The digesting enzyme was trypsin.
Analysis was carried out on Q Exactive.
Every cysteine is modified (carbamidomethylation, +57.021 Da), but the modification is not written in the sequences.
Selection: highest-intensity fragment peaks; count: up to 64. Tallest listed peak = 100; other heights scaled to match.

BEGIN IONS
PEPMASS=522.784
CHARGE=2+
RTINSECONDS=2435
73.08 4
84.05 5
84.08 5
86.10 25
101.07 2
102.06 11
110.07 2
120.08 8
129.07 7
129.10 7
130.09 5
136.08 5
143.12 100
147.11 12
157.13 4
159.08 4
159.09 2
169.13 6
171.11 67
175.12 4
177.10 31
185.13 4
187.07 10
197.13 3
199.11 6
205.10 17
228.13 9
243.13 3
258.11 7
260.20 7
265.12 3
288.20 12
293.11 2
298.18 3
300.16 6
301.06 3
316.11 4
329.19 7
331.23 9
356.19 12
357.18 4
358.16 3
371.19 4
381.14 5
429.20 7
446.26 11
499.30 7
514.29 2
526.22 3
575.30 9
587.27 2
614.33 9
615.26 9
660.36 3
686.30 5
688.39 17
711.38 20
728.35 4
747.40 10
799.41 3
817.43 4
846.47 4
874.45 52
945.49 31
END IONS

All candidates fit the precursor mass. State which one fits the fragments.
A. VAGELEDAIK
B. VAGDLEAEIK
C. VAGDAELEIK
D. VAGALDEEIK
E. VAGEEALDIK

A - VAGELEDAIK. Looking at matched b and y ions, we get 12 for A, 7 for B, 7 for C, 7 for D and 9 for E.

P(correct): 99%
Interpreted peaks: 84.05: Imm-E-H2O | 84.08: Imm-K-NH3 | 86.10: Imm-L/I | 101.07: internal AG-CO | 102.06: Imm-E | 129.07: internal AG | 129.10: y(1)-H2O | 130.09: y(1)-NH3 | 143.12: a(2) | 147.11: y(1) | 157.13: internal AI-CO | 159.08: internal GE-CO | 171.11: b(2) | 185.13: internal AI | 187.07: internal GE | 228.13: b(3) | 243.13: internal EL | 258.11: internal AGE | 260.20: y(2) | 300.16: internal GEL | 316.11: internal EDA | 331.23: y(3) | 357.18: b(4) | 358.16: internal LED | 371.19: internal AGEL | 429.20: internal GELE | 446.26: y(4) | 575.30: y(5) | 688.39: y(6) | 817.43: y(7) | 874.45: y(8) | 945.49: y(9)